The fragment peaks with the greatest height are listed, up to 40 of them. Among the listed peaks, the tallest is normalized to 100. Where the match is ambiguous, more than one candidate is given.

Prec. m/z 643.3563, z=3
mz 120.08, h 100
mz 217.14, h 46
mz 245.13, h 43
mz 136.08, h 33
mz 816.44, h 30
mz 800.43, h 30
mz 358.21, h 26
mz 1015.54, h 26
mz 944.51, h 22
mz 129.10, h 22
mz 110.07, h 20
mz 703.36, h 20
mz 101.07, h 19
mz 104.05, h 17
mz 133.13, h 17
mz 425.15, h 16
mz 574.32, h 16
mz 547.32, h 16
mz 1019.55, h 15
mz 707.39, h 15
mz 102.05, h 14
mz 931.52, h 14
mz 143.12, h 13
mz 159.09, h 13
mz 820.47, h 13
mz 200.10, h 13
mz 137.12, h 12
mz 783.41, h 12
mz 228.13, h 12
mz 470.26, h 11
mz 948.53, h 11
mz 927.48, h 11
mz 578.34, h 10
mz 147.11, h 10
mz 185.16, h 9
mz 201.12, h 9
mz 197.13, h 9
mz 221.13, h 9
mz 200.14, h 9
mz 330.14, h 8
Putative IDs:
  MLILSQNIAQLEAQVEK, secure
Formula: C84H146N22O27S | From protein: Serologically defined colon cancer antigen 8 (SDCCAG8, Q86SQ7) | Protein positions: 408-424 | Precursor neutral mass: 1927.047 Da | Residues the ladder does not order: M1-L2, L4-N7, A13-E16
Marked peaks:
- 101.07: Imm-Q
- 102.05: Imm-E
- 104.05: Imm-M
- 129.10: y1-H2O
- 147.11: y1
- 217.14: a2
- 245.13: b2
- 330.14: int SQN
- 358.21: b3
- 574.32: y5
- 703.36: y6
- 783.41: b7-NH3
- 800.43: b7
- 816.44: y7
- 927.48: y8-NH3
- 944.51: y8
- 1015.54: y9

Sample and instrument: This one is from Homo sapiens. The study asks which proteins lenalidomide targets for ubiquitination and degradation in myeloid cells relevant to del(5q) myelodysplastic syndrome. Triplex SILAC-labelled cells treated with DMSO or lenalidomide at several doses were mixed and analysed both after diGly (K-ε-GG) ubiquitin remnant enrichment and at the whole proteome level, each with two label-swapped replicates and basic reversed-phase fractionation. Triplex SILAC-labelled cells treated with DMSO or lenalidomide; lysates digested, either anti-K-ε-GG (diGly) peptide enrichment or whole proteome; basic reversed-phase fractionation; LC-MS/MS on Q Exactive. Conditions of this sample: extract: whole proteome; method: triplex SILAC (light/medium/heavy), basic reversed-phase fractionation, Q Exactive; silac mix: light lenalidomide 1 uM, medium lenalidomide 10 uM, heavy DMSO; fraction: 18. The proteins had been digested by trypsin. Fragmented using HCD.